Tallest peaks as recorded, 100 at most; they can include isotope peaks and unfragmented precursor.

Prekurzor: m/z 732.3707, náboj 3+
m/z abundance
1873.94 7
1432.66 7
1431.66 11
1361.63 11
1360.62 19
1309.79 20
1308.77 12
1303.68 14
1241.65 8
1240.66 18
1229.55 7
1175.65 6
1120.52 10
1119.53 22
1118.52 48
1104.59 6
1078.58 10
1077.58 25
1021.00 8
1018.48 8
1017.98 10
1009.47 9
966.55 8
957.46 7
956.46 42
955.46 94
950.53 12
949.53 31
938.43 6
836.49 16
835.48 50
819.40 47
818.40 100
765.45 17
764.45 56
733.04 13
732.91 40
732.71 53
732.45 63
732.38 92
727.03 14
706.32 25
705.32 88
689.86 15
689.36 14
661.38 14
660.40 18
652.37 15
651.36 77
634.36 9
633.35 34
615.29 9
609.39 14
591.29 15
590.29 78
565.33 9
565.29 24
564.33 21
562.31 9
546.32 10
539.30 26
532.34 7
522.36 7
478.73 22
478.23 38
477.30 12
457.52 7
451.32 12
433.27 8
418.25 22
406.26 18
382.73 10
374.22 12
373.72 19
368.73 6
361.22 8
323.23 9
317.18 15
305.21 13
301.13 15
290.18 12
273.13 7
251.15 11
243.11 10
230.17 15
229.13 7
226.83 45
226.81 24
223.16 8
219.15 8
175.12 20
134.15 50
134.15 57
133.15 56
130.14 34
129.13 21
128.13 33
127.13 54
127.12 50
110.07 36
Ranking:
1. [TMTpro]-TASSLANQYHIDSEQAR (prob. 0.99)
Mods: a TMTpro tag on the N-terminus; Chemical formula: C86[13C]7H148N26[15N]2O33; Precursor error: -1.7 ppm; Backbone bonds with an ion: 14 of 16; Precursor neutral mass: 2194.090 Da; Residues whose order the peaks leave open: S13-E14, Q15-A16
Annotation: y1+ 175.12, y3+ 374.22, y5+ 590.29, y6+ 705.32, y7+ 818.40, y8+ 955.46, y8++ 478.23, y9+ 1118.52, y11+ 1360.62, y12+ 1431.66, b1+ 406.26, b2+ 477.30, b3+ 564.33, b4+ 651.36, b5+ 764.45, b6+ 835.48, b7+ 949.53, b8+ 1077.58, b9+ 1240.66, b10++ 689.36, y2-NH3+ 229.13, y8-NH3+ 938.43, y10-NH3+ 1229.55, y10-NH3++ 615.29, b3-H2O+ 546.32, b4-H2O+ 633.35, int HI-CO 223.16, int NQ 243.11, int HI 251.15, int YH-CO 273.13, int YH 301.13, imm(H) 110.07, tag ion 305.21, reporter 127.12, reporter 127.13, reporter 128.13, reporter 129.13, reporter 130.14, reporter 133.15, reporter 134.15, reporter 134.15, y8++ 13C 478.73, b3+ 13C 565.33, y5+ 13C 591.29, b4-H2O+ 13C 634.36, b4+ 13C 652.37, b10++ 13C 689.86, y6+ 13C 706.32, b5+ 13C 765.45, y7+ 13C 819.40, b6+ 13C 836.49, b7+ 13C 950.53, y8+ 13C 956.46, b8+ 13C 1078.58, y9+ 13C 1119.53, b9+ 13C 1241.65, y11+ 13C 1361.63, y12+ 13C 1432.66

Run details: Peptides were generated by digestion with trypsin. The instrument was Orbitrap Fusion Lumos.